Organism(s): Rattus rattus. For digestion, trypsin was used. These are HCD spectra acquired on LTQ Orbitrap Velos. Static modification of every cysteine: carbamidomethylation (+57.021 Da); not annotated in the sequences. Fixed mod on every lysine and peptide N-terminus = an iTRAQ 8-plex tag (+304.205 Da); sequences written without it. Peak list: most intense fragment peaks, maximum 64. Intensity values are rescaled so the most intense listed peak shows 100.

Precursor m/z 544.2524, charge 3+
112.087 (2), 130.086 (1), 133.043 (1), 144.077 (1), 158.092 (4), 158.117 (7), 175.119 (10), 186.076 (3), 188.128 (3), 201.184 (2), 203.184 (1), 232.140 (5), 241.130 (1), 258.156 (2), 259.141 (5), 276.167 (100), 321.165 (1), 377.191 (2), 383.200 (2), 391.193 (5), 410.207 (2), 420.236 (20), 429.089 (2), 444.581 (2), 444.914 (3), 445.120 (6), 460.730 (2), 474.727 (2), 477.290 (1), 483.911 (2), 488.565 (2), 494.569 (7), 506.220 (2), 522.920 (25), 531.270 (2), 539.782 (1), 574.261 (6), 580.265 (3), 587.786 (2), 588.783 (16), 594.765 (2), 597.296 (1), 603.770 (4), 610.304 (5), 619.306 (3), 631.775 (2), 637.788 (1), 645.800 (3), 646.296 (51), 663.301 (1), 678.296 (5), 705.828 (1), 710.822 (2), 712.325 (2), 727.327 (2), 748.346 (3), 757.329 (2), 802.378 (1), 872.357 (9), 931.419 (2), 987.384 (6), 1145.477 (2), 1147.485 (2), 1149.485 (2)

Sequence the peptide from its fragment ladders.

The precursor m/z of 544.2524 at charge 3+ translates to a neutral mass of 1629.735 Da.

y fragments, read from the C-terminus, starting with one water and one proton (19.018):
y1 175.119: +156.101 = R
y2 276.167: +101.048 = T
y3 391.193: +115.026 = D
y4 506.220: +115.027 = D
y5 619.306: +113.086 = L/I
y6 748.346: +129.040 = E
Mass difference, last y ion to MH+: 882.40 = an unresolved gap

For the b series, read from the N-terminus and start from a proton (1.007):
b1 420.236: +419.229 = D with the terminal +304.21
b2 580.265: +160.029 = C(+57.02)

b 580.265 plus y 748.346 differs from the neutral mass plus two protons by 303.14 = tentatively M(+15.99) + R, order unknown

So far the sequence reads DC(303.14 Da)ELDDTR, with masses in place of the unread parts. I and L are not distinguished.

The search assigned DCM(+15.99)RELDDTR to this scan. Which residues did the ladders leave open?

M(+15.99)R weighs 303.137, for the gap of 303.14.
Whole peptide: calculated 1629.739 Da, measured 1629.735.

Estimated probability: 0.99
Peaks accounted for: y_2 (276.167); prec-CH4SO+++ (522.920); b_1 (420.236); y_1 (175.119); y_3 (391.193); y_2-NH3 (259.141); b_8++ (678.296); y_1-NH3 (158.092); b_2 (580.265); y_5 (619.306); y_6 (748.346); y_4 (506.220); Imm-R-NH3 (112.087); y_2-H2O (258.156); b_3-CH4SO (663.301); Imm-C(cam) (133.043)